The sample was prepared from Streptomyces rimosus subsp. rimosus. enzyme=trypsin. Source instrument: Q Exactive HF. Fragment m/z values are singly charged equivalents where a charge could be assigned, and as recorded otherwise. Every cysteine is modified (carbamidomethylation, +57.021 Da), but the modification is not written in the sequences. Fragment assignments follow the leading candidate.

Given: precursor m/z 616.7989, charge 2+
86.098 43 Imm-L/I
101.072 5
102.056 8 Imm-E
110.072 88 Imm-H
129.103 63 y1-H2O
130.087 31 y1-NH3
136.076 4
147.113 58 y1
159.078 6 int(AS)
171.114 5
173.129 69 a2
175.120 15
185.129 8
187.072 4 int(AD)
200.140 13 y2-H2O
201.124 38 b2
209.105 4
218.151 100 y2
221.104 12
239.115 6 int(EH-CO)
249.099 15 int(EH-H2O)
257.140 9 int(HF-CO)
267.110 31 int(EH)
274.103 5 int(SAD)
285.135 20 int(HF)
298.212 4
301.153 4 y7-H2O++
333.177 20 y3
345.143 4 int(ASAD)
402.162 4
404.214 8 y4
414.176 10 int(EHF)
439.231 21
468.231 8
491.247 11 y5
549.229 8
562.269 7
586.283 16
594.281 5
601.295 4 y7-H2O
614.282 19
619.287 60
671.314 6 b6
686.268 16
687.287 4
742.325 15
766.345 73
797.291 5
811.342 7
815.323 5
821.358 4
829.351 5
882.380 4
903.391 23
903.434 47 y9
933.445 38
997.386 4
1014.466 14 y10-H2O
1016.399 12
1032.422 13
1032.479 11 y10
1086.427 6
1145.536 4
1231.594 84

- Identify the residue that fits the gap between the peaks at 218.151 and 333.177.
  Gap 115.026: aspartate (D), residue mass 115.027.

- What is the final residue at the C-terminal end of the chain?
  Lysine (K).

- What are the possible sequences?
  SLEHFGASADAK
Probability: 99%

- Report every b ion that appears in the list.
  b2 and b6.